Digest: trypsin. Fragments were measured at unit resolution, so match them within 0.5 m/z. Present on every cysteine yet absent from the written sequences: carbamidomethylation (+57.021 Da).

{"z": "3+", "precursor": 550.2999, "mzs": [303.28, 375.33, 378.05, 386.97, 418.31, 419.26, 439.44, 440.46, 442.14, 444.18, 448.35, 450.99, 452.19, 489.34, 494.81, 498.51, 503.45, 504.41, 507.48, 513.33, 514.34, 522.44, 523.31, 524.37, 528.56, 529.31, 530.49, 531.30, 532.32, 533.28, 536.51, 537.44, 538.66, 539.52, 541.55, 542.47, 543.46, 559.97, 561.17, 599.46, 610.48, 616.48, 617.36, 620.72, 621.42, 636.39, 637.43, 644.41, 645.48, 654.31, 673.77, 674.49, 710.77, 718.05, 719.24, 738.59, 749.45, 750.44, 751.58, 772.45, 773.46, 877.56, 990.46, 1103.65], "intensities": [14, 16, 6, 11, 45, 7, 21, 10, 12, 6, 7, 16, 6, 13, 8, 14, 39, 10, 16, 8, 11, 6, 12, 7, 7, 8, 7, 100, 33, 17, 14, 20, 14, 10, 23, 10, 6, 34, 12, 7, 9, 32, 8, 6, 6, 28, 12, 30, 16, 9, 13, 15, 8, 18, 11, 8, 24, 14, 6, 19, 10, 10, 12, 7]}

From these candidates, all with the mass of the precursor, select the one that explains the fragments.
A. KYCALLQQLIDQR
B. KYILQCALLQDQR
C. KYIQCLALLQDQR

Option A, KYCALLQQLIDQR.

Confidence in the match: 99%
Explained peaks:
303.28  y2 +QR
418.31  y3 +D
531.30  y4 +I
644.41  y5 +L
772.45  y6 +Q
386.97  y6^2
450.99  y7^2 +Q
507.48  y8^2 +L
599.46  y10^2 +AL
523.31  b4
636.39  b5 +L
749.45  b6 +L
375.33  b6^2
877.56  b7 +Q
439.44  b7^2
503.45  b8^2 +Q
559.97  b9^2 +L
616.48  b10^2 +I
673.77  b11^2 +D
513.33  y4-18
514.34  y4-17
498.51  y8-18^2
419.26  y3 13C
532.32  y4 13C
637.43  b5 13C
645.48  y5 13C
750.44  b6 13C
773.46  y6 13C